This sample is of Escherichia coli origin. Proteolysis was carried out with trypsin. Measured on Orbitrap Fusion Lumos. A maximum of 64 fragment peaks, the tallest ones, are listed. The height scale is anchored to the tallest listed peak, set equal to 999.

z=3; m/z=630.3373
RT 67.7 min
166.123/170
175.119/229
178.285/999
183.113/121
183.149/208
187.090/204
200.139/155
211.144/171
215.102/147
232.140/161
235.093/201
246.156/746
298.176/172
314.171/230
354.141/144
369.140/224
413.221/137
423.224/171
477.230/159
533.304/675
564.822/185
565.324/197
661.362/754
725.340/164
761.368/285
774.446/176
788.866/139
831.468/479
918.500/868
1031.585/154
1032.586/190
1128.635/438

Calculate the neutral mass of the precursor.
M = (m/z − 1.00728) × 3 = 1887.990 Da.

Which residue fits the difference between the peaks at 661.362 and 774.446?
Subtraction gives 113.084, which matches the residue mass of leucine or isoleucine (L/I) (113.084).

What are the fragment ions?
175.119: y1 +R, 232.140: y2 +G, 533.304: y5 +STL, 661.362: y6 +Q, 774.446: y7 +I, 831.468: y8 +G, 918.500: y9 +S, 1031.585: y10 +L, 1128.635: y11 +P, 564.822: y11++, 761.368: b7, 235.093: a2, 183.149: int. LP-CO, 211.144: int. LP, 298.176: int. PLS, 565.324: y11++ 13C, 1032.586: y10 13C

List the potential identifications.
MMSALNLPLSGIQSTLGR [99%]

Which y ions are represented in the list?
y1, y2, y5, y6, y7, y8, y9, y10 and y11.

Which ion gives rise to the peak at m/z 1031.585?
Identity of m/z 1031.585: y10 - the last 10 residues (LSGIQSTLGR), charge 1+.

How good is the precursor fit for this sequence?
Error in ppm: -0.5 (calculated m/z 630.3376).

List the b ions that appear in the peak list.
b7.